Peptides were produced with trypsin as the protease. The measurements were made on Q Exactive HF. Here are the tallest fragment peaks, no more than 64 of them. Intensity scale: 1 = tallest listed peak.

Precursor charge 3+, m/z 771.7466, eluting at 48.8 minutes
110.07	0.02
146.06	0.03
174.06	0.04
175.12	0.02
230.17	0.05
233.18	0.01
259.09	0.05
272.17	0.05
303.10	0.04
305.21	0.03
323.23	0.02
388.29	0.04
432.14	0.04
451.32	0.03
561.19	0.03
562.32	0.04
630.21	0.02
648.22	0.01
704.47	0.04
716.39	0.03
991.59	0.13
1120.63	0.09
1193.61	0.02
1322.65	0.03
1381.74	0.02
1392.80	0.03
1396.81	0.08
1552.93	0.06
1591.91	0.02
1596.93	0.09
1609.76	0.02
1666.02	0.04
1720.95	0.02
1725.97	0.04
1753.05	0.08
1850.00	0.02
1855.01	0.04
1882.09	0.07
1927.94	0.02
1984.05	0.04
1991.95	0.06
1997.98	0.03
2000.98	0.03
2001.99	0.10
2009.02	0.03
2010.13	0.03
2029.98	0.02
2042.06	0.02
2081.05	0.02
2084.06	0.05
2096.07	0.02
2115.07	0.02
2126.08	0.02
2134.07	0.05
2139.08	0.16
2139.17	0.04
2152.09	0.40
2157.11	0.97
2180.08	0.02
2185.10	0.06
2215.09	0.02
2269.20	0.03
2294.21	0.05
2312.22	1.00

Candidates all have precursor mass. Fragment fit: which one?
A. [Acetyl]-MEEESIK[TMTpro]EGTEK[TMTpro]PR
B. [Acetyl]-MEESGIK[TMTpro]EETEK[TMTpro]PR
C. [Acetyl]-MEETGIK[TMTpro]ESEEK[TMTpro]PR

Choose A, [Acetyl]-MEEESIK[TMTpro]EGTEK[TMTpro]PR. Matched b and y ion counts: 18 for A, 10 for B and 10 for C.

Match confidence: firm, 99%
Ions assigned:
146.06: a1+
174.06: b1+
175.12: y1+
272.17: y2+
303.10: b2+
305.21: cleaved tag
432.14: b3+
561.19: b4+
630.21: b5-H2O+
648.22: b5+
704.47: y3+
991.59: y6+
1120.63: y7+
1193.61: b7+
1322.65: b8+
1552.93: y8+
1609.76: b11+
1666.02: y9+
1753.05: y10+
1882.09: y11+
2042.06: b12+